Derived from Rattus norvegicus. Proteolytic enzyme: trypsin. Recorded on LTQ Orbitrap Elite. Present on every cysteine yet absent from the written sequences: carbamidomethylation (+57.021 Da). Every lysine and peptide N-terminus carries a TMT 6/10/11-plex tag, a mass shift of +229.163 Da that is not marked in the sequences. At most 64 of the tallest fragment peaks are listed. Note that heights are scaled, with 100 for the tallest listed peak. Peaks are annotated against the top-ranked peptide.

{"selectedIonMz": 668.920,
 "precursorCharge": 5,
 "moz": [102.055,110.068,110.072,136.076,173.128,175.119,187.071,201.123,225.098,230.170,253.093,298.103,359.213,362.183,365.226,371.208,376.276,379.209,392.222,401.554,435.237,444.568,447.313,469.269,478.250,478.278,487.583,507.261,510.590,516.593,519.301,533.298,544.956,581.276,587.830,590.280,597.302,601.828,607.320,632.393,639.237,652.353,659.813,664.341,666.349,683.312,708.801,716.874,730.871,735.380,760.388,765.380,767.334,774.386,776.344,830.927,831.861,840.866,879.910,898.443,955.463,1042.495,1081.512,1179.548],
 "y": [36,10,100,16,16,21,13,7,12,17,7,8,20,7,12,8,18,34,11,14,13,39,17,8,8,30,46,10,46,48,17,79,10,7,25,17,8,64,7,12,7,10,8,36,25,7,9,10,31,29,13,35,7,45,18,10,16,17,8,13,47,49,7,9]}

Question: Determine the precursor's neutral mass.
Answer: That works out to 3339.564 Da: (m/z − 1.00728) × 5.

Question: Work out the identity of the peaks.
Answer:
imm(H) 110.072
b7(2+) 533.298
b8(2+) 601.828
y10 1042.495
b11(3+) 516.593
y9 955.463
b10(3+) 487.583
b11(2+) 774.386
b9(3+) 444.568
imm(E) 102.055
y6 664.341
b11-18(2+) 765.380
y3 379.209
b10(2+) 730.871
y4 478.278
y7 735.380
b9(2+) 666.349
y1 175.119
b1 359.213
y15(2+) 776.344
tag ion 230.170
y11(2+) 590.280
y16(2+) 840.866
y16-18(2+) 831.861
int. SI-28 173.128
imm(Y) 136.076
b8(3+) 401.554
int. EG 187.071
y8 898.443
int. HS 225.098
b12(2+) 830.927
y11 1179.548
b6(2+) 469.269
b4(2+) 371.208
b13(3+) 597.302
y3-17 362.183
int. DH 253.093
y11-18(2+) 581.276
y5 607.320
y15-18(2+) 767.334
b17(2+) 1081.512
int. SI 201.123
y13(2+) 683.312

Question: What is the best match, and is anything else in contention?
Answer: EPERPVQHEESIEGEADHSGYAGEVGFR - 0.99